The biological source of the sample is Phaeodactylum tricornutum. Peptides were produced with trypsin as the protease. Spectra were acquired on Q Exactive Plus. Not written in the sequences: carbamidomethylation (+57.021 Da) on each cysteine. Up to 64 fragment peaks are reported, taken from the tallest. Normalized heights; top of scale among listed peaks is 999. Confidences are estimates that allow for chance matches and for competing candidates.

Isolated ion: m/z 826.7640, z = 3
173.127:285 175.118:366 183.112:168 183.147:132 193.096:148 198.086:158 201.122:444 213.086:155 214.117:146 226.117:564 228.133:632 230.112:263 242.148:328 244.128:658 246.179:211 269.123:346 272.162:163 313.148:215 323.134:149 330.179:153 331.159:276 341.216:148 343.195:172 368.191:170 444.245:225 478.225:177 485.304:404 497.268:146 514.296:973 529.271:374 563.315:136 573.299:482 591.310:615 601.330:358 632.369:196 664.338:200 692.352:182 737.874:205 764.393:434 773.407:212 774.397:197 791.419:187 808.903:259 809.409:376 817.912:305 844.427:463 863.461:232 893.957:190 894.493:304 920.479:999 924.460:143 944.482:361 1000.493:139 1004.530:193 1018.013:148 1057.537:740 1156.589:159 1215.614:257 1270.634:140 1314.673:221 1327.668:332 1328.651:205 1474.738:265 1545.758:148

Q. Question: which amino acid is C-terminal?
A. Lysine [K].

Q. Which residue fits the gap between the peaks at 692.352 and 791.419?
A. They sit 99.067 apart, and that matches valine (V) (residue mass 99.068).

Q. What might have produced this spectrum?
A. ISDKFTVAAAFGNVHGVYSPGNVK, 99%

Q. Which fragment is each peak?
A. y2 = 246.179, y5 = 514.296, y6 = 601.330, y7 = 764.393, y8 = 863.461, y9 = 920.479, y10 = 1057.537, y10++ = 529.271, y11 = 1156.589, y12 = 1270.634, y13 = 1327.668, y13++ = 664.338, y14 = 1474.738, y14++ = 737.874, y15 = 1545.758, y15++ = 773.407, y16++ = 808.903, y17++ = 844.427, y18++ = 893.957, y19++ = 944.482, y20++ = 1018.013, b2 = 201.122, b4 = 444.245, b5 = 591.310, b6 = 692.352, b7 = 791.419, b10 = 1004.530, y3-NH3 = 343.195, y5-NH3 = 497.268, b2-H2O = 183.112, b5-H2O = 573.299, b7-NH3 = 774.397, a2 = 173.127, a5 = 563.315, int NV = 214.117, int VAA = 242.148, int DK = 244.128, int PGN = 269.123, int SDK-H2O = 313.148, int SDK = 331.159, int PGNV = 368.191, int SDKF = 478.225, y16++ isotope = 809.409

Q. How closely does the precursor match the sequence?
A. Calc. m/z 826.7640, error -0.1 ppm.

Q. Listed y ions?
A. y2, y5, y6, y7, y8, y9, y10, y11, y12, y13, y14, y15, y16, y17, y18, y19 and y20.

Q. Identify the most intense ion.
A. That peak, m/z 920.479, is y9: the last 9 residues (GVYSPGNVK), charge 1+.